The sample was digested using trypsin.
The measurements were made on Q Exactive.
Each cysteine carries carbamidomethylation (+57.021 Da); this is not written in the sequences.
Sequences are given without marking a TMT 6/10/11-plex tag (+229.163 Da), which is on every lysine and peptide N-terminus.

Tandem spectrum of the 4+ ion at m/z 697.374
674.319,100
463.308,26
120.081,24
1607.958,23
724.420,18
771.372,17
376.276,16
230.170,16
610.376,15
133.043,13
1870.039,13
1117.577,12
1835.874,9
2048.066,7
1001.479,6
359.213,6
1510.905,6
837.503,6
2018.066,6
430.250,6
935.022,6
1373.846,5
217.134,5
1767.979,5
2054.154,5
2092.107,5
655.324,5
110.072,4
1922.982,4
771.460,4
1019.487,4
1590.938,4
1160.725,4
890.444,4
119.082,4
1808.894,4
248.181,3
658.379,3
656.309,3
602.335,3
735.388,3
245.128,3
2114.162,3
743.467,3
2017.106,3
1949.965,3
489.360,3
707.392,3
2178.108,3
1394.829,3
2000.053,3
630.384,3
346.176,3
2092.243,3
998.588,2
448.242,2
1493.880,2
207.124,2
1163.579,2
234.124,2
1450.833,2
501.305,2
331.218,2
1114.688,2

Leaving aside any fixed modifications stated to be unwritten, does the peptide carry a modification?
No reportable modification.

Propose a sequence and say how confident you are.
1. EAEDPFTCPHGRPIIINFSK (0.99)

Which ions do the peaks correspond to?
376.276,y1 +K
463.308,y2 +S
610.376,y3 +F
724.420,y4 +N
837.503,y5 +I
1160.725,y8 +PII
1373.846,y10 +GR
1510.905,y11 +H
1607.958,y12 +P
1767.979,y13 +C
935.022,y14²⁺ +T
359.213,b1 +E
430.250,b2 +A
674.319,b4 +ED
771.372,b5 +P
1019.487,b7 +FT
1949.965,b15
707.392,y4-NH3
1493.880,y11-NH3
1590.938,y12-NH3
656.309,b4-H2O
1001.479,b7-H2O
331.218,a1
217.134,internal PF-CO
245.128,internal PF
346.176,internal PFT
448.242,internal PHGR
658.379,internal PHGRPI
110.072,imm H
120.081,imm F
133.043,imm C(cam)
230.170,cleaved tag

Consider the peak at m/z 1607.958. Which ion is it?
m/z 1607.958 represents y12, namely the last 12 residues (PHGRPIIINFSK), charge 1+.